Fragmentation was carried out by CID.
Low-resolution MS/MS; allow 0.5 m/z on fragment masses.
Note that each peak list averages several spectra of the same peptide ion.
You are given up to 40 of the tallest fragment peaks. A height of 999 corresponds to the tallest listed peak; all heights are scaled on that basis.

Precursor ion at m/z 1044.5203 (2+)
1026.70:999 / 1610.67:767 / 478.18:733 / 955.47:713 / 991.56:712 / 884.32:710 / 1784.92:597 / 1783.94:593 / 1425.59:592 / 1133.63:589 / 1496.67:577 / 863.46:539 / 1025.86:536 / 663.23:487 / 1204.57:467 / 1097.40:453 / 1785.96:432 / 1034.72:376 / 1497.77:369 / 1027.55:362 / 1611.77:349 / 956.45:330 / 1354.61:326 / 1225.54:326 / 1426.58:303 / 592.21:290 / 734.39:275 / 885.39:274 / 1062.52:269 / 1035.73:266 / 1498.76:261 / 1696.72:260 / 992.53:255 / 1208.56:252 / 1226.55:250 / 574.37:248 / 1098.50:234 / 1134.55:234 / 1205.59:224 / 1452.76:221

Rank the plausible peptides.
(itraq8)-SSLAAEQAAAGSFDTAMR
Posterior probability: 99%

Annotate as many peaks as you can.
  478.18 y4
  884.32 y8
  955.47 y9
  1097.40 y11
  1225.54 y12
  1354.61 y13
  1425.59 y14
  1496.67 y15
  1696.72 y17
  592.21 b3
  663.23 b4
  734.39 b5
  863.46 b6
  991.56 b7
  1062.52 b8
  1133.63 b9
  1204.57 b10
  1610.67 b14
  1208.56 y12-NH3
  574.37 b3-H2O
  885.39 y8 isotope
  956.45 y9 isotope
  992.53 b7 isotope
  1098.50 y11 isotope
  1134.55 b9 isotope
  1205.59 b10 isotope
  1226.55 y12 isotope
  1426.58 y14 isotope
  1497.77 y15 isotope
  1611.77 b14 isotope

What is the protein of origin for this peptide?
Coatomer subunit alpha-1 (At1g62020, Q94A40), residues 918 to 935; the same sequence is also encoded elsewhere (other genes: 1).

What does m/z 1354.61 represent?
At m/z 1354.61: y13, corresponding to the last 13 residues (EQAAAGSFDTAMR), charge 1+.

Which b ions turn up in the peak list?
b3, b4, b5, b6, b7, b8, b9, b10 and b14.